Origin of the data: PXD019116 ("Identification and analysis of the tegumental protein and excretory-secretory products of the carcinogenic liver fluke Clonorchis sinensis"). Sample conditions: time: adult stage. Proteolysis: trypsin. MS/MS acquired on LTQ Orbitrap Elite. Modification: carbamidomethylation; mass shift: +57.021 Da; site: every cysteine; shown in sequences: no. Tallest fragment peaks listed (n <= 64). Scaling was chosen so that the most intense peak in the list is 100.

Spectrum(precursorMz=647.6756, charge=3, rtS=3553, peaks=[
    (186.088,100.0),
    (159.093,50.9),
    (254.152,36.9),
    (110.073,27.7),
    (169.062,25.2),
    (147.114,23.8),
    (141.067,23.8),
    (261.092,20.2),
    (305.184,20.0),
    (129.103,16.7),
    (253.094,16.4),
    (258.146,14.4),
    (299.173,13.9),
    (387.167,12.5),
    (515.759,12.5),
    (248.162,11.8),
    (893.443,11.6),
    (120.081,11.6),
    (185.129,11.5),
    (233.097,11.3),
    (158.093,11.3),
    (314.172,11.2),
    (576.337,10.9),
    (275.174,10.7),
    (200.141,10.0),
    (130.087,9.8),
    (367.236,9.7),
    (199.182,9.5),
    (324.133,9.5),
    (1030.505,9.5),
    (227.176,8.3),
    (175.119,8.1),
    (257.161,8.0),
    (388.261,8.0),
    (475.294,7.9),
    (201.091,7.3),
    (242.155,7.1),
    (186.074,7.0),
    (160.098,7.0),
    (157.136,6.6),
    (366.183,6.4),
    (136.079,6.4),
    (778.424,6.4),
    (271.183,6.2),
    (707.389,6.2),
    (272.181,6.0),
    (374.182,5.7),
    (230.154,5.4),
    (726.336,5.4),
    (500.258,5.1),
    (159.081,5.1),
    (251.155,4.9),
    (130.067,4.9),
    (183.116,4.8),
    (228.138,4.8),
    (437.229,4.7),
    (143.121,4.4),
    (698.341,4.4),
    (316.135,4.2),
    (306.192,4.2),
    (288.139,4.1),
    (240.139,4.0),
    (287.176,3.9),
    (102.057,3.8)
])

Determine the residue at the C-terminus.
That is lysine (K).

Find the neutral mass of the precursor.
Computed: 1940.005 Da. Method: (m/z − 1.00728) × 3.

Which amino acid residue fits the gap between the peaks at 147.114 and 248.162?
The match is threonine (T): gap 101.048, residue mass 101.048.

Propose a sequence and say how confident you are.
ANLLAEWLHDAMTGLGTK - 99%

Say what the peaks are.
b2 at 186.088, imm W at 159.093, imm H at 110.073, b2-NH3 at 169.062, y1 at 147.114, y3 at 305.184, y1-H2O at 129.103, internal HD at 253.094, b3 at 299.173, internal AEW at 387.167, y10++ at 515.759, y2 at 248.162, y9 at 893.443, internal LA at 185.129, internal MT at 233.097, a2 at 158.093, internal LAE at 314.172, y6 at 576.337, y1-NH3 at 130.087, internal LL-CO at 199.182, internal HDA at 324.133, y10 at 1030.505, internal LL at 227.176, y5 at 475.294, imm W 13C at 160.098, internal LA-CO at 157.136, y8 at 778.424, a3 at 271.183, y7 at 707.389, y2-H2O at 230.154, internal WLH at 437.229, y3-H2O at 287.176, imm E at 102.057

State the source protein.
Annexin (CLF_101909, H2KPF9, Clonorchis sinensis), residues 389 to 406; number of other genes with the same peptide: 1.

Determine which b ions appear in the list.
b2 and b3.

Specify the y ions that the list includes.
y1, y2, y3, y5, y6, y7, y8, y9 and y10.

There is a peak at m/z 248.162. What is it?
The ion y2 accounts for m/z 248.162: the last 2 residues (TK), charge 1+.